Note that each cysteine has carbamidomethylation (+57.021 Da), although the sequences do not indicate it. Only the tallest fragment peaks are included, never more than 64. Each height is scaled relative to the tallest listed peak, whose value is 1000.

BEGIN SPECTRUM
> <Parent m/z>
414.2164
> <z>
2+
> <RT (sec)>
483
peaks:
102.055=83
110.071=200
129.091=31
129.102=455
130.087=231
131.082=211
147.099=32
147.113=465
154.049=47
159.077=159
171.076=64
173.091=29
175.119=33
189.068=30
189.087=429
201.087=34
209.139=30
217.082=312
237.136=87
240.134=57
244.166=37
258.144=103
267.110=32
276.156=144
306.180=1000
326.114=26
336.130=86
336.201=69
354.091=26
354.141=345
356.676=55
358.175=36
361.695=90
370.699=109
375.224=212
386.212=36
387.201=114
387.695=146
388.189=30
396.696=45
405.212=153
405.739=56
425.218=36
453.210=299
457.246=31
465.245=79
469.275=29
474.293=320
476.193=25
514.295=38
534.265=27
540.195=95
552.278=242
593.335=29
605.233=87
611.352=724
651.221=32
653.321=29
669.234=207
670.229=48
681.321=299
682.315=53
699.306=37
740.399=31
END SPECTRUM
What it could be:
  SEHVVEK, 99%
Modifications: none; Molecular formula: C35H58N10O13; Precursor error: -0.3 ppm; Intensity explained: 76%; Bonds covered: 6 of 6; Source protein: Surfeit locus protein 6 (Surf6, P70279); Residues: 305-311; Neutral mass: 826.418 Da
Identified fragments: imm E 102.055, imm H 110.071, y1-H2O 129.102, y1-NH3 130.087, y1 147.113, a2 189.087, HV-CO internal 209.139, b2 217.082, HV internal 237.136, y2-H2O 258.144, EH internal 267.110, y2 276.156, y5 2+ 306.180, b3-H2O 336.130, HVV internal 336.201, b3 354.141, y6-H2O 2+ 361.695, y6 2+ 370.699, y3 375.224, precursor-H2O 2+ 405.212, a4 425.218, b4 453.210, EHVV internal 465.245, y4 474.293, b5-H2O 534.265, b5 552.278, y5 611.352, b6 681.321, y6 740.399

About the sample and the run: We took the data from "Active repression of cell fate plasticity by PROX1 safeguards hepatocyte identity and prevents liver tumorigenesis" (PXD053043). The material is from Mus musculus. Sample details: strain: C57BL/6N; extract: nuclear lysate immunoprecipitation. Proteolysis: trypsin. Spectra were acquired by HCD fragmentation; the instrument was Orbitrap Exploris 480.